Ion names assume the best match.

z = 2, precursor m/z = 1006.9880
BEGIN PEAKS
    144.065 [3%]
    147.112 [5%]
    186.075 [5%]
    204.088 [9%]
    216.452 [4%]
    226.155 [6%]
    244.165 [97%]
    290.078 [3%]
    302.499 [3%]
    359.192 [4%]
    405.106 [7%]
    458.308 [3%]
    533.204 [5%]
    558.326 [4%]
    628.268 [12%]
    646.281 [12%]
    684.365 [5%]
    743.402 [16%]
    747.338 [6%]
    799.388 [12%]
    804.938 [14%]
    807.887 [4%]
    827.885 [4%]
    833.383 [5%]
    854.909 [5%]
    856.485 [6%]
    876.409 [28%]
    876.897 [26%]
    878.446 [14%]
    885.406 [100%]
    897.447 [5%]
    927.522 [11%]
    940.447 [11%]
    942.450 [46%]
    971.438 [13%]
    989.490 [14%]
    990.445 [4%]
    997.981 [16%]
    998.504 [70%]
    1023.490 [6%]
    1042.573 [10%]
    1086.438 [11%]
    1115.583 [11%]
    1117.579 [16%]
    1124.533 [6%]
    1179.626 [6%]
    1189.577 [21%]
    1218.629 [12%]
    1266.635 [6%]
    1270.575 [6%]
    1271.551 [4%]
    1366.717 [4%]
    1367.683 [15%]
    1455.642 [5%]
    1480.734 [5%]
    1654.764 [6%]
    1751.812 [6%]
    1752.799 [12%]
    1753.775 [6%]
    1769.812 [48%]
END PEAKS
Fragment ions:
* 147.112 = y(1)
* 244.165 = y(2)
* 359.192 = y(3)
* 558.326 = y(5)
* 743.402 = y(8)
* 856.485 = y(9)
* 927.522 = y(10)
* 1042.573 = y(11)
* 1179.626 = y(12)
* 1266.635 = y(13)
* 1367.683 = y(14)
* 804.938 = y(16) 2+
* 290.078 = b(2)
* 405.106 = b(3)
* 533.204 = b(4)
* 646.281 = b(5)
* 747.338 = b(6)
* 971.438 = b(8)
* 1086.438 = b(9)
* 1270.575 = b(11)
* 1455.642 = b(14)
* 1654.764 = b(16)
* 827.885 = b(16) 2+
* 1769.812 = b(17)
* 885.406 = b(17) 2+
* 226.155 = y(2)-H2O
* 628.268 = b(5)-H2O
* 1751.812 = b(17)-H2O
* 1752.799 = b(17)-NH3
* 876.409 = b(17)-H2O 2+
* 876.897 = b(17)-NH3 2+
* 997.981 = precursor-H2O 2+
Top hit: C[Carbamidomethyl]EDKLTSHDALGGAAKDPK [very strong]
Mods: carbamidomethylation on C1; Share of listed intensity explained: 62%; Bond coverage: 14 of 18; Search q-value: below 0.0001; Source protein: Microtubule-actin cross-linking factor 1 (A0A7M7Q4I4); Residues: 5598-5616; Order not fixed by the main ion series: C1-E2, G12-A14, A15-K16

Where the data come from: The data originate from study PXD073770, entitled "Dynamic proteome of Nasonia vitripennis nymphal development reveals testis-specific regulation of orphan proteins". Taxon: Nasonia vitripennis. Proteolytic enzyme: trypsin. Instrument: Q Exactive HF.